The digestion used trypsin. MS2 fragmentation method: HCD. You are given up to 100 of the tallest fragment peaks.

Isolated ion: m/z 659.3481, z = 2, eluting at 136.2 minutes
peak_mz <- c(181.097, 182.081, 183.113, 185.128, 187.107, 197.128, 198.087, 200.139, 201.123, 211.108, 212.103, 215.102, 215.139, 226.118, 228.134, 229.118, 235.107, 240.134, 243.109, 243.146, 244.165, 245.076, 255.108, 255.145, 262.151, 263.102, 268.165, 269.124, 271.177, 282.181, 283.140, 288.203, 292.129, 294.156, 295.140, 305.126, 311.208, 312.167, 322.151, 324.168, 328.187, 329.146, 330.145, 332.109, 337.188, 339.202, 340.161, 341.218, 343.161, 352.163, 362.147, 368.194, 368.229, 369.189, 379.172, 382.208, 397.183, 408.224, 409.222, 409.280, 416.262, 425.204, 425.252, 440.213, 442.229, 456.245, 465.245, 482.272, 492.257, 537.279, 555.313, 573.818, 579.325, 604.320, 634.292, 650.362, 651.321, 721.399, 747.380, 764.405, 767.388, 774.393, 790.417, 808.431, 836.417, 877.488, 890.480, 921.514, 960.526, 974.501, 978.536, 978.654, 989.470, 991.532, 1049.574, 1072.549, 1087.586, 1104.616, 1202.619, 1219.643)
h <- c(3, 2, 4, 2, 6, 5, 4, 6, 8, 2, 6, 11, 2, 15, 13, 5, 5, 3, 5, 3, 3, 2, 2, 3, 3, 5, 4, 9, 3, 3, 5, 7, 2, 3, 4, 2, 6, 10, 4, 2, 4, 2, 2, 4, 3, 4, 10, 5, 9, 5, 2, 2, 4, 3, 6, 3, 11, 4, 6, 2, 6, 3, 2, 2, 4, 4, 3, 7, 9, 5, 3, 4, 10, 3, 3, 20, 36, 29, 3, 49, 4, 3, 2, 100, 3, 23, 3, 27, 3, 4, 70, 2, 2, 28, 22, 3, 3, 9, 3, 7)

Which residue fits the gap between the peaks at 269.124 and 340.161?
The two peaks differ by 71.037; this matches alanine (A), residue mass 71.037.

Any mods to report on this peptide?
None to report.

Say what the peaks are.
* 288.203 = y2
* 416.262 = y3
* 579.325 = y4
* 650.362 = y5
* 721.399 = y6
* 808.431 = y7
* 921.514 = y8
* 978.536 = y9
* 1049.574 = y10
* 573.818 = y11 2+
* 269.124 = b4
* 340.161 = b5
* 397.183 = b6
* 271.177 = y2-NH3
* 790.417 = y7-H2O
* 960.526 = y9-H2O
* 322.151 = b5-H2O
* 379.172 = b6-H2O
* 492.257 = b7-H2O
* 312.167 = a5
* 369.189 = a6
* 183.113 = internal LS-H2O
* 201.123 = internal LS
* 212.103 = internal GGP
* 226.118 = internal GPA
* 235.107 = internal AY
* 283.140 = internal GGPA
* 292.129 = internal YQ
* 339.202 = internal PAGL

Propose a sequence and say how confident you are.
GGGPAGLSAAYQLR
Estimated confidence: 99%

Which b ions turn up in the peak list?
b4, b5 and b6.

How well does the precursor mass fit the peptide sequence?
Calculation gives m/z 659.3491, hence an error of -1.6 ppm.

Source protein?
Iron-sulfur cluster-binding protein, gltD family (CT2247, Q8KAB6), residues 149 to 162 (other genes whose proteins hold it: 1).

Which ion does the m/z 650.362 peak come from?
The peak at m/z 650.362 is the ion y5, which here means the last 5 residues (AYQLR), charge 1+.